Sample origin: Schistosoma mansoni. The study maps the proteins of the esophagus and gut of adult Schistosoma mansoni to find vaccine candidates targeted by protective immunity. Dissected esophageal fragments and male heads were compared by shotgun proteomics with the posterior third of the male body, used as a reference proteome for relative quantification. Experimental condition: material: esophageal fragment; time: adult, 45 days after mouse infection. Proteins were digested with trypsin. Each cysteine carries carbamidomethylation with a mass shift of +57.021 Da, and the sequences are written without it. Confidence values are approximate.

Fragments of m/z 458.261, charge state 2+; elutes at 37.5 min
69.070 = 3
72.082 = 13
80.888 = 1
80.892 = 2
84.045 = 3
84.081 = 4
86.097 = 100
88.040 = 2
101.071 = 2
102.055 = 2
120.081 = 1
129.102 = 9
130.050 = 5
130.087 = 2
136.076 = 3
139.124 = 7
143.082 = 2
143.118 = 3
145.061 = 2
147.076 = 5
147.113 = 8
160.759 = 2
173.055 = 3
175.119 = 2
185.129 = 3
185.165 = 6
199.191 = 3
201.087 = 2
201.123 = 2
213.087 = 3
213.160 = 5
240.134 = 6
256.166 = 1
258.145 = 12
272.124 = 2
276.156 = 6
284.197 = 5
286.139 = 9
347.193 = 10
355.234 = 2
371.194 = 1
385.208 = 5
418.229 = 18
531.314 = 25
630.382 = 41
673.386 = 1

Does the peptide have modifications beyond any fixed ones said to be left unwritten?
No modification to report.

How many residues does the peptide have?
Length: 9 residues.

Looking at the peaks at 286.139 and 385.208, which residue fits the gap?
The distance between the peaks is 99.069, which fits the residue mass of valine (V), 99.068.

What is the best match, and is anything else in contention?
DGIVLAAEK
Probability: 99%

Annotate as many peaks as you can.
V immonium (72.08) | E-H2O immonium (84.05) | K-NH3 immonium (84.08) | L/I immonium (86.10) | a1 (88.04) | E immonium (102.06) | y1-H2O (129.10) | y1-NH3 (130.09) | internal-AA (143.08) | a2 (145.06) | y1 (147.11) | b2 (173.06) | internal-LA (185.13) | internal-IV-CO (185.17) | internal-AE (201.09) | internal-IV (213.16) | internal-LAA (256.17) | a3 (258.15) | internal-AAE (272.12) | y2 (276.16) | internal-VLA (284.20) | b3 (286.14) | y3 (347.19) | internal-VLAA (355.23) | b4 (385.21) | y4 (418.23) | y5 (531.31) | y6 (630.38)

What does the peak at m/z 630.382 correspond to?
The peak at m/z 630.382 comes from y6, that is, the last 6 residues (VLAAEK), charge 1+.

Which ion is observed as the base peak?
m/z 86.097: L/I immonium, the immonium ion of leucine or isoleucine.

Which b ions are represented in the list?
b2, b3 and b4.

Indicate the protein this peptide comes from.
Proteasome subunit alpha type (G4M183), residues 41 to 49.